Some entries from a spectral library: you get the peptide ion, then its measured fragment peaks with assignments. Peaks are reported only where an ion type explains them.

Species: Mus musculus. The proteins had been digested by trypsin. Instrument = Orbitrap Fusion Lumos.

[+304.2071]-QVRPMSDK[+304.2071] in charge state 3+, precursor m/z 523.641
112.087[15] = Imm-R-NH3
305.214[75] = tag ion
433.273[90] = b1
451.320[100] = y1
502.289[12] = b6 2+
532.341[22] = b2
566.347[22] = y2
653.379[50] = y3
671.415[40] = b3-NH3
688.442[41] = b3
768.467[28] = b4-NH3
784.420[14] = y4
881.471[79] = y5
1118.593[80] = b7
Certainty: very high